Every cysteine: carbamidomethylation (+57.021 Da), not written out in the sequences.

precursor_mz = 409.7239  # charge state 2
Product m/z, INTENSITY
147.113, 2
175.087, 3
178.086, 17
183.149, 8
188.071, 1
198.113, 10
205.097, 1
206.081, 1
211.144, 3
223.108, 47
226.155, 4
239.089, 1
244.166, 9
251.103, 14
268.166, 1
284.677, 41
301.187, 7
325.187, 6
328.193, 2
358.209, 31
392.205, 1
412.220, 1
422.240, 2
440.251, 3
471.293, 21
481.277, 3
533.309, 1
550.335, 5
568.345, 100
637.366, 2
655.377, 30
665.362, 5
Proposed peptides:
#1 YSPLGGPK	fairly confident, 90%
Theoretical neutral mass: 817.4334 Da
Mass error: -0.2 ppm
Matched intensity: 86%
Cleavages seen: 7 of 7
Precursor neutral mass: 817.433 Da
What each peak is: {"568.345": "y6", "223.108": "a2", "284.677": "y6(2+)", "358.209": "y4", "655.377": "y7", "471.293": "y5", "251.103": "b2", "244.166": "y2", "183.149": "internal PL-CO", "301.187": "y3", "325.187": "internal PLGG", "226.155": "y2-H2O", "211.144": "internal PL", "147.113": "y1", "637.366": "y7-H2O", "422.240": "internal PLGGP", "328.193": "y7(2+)", "268.166": "internal PLG"}

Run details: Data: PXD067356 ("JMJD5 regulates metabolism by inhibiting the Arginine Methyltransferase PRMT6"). The study covers Homo sapiens and Mus musculus. The sample: genotype: JMJD5 catalytically dead mutant. Digest: trypsin. Fragmentation was carried out by HCD, with Orbitrap Fusion Lumos as the instrument.